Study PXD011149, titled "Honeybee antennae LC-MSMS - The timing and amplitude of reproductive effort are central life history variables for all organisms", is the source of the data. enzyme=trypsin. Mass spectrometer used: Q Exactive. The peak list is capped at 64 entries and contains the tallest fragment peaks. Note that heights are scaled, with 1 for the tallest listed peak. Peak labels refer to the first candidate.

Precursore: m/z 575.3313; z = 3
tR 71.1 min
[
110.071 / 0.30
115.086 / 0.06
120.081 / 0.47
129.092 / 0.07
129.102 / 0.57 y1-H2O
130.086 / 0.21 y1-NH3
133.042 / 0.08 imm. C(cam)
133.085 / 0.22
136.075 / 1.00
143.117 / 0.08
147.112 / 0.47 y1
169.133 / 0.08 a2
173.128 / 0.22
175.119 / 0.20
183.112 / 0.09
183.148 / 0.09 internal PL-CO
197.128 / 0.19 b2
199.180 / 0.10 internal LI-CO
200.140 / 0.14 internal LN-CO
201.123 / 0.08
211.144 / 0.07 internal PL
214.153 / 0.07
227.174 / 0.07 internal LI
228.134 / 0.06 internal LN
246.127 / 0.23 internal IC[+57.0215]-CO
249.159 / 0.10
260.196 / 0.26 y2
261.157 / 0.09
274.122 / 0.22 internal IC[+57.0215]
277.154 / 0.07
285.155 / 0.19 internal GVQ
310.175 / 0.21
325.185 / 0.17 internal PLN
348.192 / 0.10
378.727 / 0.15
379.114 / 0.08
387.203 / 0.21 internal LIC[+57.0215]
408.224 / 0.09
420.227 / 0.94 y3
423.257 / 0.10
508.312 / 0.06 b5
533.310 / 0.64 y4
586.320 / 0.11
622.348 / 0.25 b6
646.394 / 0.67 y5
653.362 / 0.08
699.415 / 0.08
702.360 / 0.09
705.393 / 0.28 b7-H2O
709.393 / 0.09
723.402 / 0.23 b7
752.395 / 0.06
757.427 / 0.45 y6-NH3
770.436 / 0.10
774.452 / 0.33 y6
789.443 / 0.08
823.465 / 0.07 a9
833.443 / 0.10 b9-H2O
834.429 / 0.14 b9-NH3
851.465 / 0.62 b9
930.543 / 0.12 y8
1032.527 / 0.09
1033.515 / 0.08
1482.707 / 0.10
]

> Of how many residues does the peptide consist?
The peptide is 16 residues long.

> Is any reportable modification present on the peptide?
Yes, record carbamidomethylation on C14.

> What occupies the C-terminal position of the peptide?
K = lysine.

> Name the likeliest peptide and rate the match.
VPTPLNTAGVQLIC[+57.0215]LK
How sure: confident

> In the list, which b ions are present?
b2, b5, b6, b7 and b9.